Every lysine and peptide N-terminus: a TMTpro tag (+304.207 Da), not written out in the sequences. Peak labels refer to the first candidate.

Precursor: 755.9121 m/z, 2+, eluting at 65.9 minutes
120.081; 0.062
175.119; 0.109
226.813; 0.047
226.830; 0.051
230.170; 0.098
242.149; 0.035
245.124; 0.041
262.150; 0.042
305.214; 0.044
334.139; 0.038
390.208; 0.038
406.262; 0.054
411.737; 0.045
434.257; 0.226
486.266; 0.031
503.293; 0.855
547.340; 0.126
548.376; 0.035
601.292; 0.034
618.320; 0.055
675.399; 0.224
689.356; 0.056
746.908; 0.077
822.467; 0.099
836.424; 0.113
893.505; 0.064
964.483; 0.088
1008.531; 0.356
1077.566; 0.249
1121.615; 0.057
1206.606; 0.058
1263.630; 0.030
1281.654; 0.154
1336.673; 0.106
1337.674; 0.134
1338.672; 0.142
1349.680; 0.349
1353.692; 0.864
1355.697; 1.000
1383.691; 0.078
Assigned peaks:
m/z 175.119: y1
m/z 262.150: y2
m/z 390.208: y3
m/z 503.293: y4
m/z 618.320: y5
m/z 689.356: y6
m/z 836.424: y7
m/z 964.483: y8
m/z 1077.566: y9
m/z 434.257: b1
m/z 547.340: b2
m/z 675.399: b3
m/z 822.467: b4
m/z 893.505: b5
m/z 1008.531: b6
m/z 1121.615: b7
m/z 245.124: y2-NH3
m/z 486.266: y4-NH3
m/z 601.292: y5-NH3
m/z 406.262: a1
m/z 746.908: precursor-H2O 2+
m/z 242.149: internal LQ
m/z 334.139: internal FAD
m/z 120.081: Imm-F
m/z 305.214: cleaved tag
Proposed peptide: ELQFADLQSR
Probability: 99%
Mods: only the fixed ones; Formula: C60[13C]7H108N16[15N]2O21; Calculated mass: 1509.8112 Da; Precursor mass error: -1.0 ppm; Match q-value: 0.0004; Neutral mass: 1509.810 Da; Order not shown by the fragments: none

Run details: Protein digestion was performed with trypsin. What were the spectra measured on? Orbitrap Fusion Lumos.